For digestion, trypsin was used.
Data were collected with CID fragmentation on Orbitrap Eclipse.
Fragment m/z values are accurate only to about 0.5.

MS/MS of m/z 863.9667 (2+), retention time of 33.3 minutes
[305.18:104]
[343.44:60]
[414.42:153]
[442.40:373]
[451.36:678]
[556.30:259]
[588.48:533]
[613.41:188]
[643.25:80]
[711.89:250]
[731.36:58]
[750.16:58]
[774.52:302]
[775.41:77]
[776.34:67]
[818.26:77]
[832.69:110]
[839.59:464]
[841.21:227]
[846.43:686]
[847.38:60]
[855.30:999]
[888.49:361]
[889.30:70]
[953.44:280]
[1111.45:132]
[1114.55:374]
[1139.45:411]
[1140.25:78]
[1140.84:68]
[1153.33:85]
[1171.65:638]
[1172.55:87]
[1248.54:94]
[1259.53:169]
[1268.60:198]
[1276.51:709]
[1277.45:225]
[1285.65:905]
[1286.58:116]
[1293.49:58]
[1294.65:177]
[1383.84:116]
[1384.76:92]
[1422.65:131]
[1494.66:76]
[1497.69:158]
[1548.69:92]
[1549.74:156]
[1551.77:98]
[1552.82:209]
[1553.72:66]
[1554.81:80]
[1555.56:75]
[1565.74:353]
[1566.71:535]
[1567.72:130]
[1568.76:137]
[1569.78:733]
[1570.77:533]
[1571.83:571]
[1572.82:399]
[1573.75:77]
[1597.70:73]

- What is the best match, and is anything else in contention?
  {"(+304.21)-HNGPENWHK(+304.21)": 0.99}

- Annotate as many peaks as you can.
  a1 at 414.42, b1 at 442.40, y1 at 451.36, b2 at 556.30, y2 at 588.48, b3 at 613.41, y8^2 at 643.25, y3 at 774.52, y3+i at 775.41, b5 at 839.59, p-H2O^2 at 855.30, y4 at 888.49, y4+i at 889.30, b6 at 953.44, y6 at 1114.55, b7 at 1139.45, y7 at 1171.65, y7+i at 1172.55, a8 at 1248.54, b8-NH3 at 1259.53, y8-NH3 at 1268.60, b8 at 1276.51, b8+i at 1277.45, y8 at 1285.65, y8+i at 1286.58

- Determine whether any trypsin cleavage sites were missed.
  There are none.

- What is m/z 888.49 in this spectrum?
  m/z 888.49 is identified as y4, representing the last 4 residues (NWHK), charge 1+.

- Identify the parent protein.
  Carbonic anhydrase 2 (Ca2, P00920), residues 10 to 18 (shared; other genes: 1).

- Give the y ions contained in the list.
  y1, y2, y3, y4, y6, y7 and y8.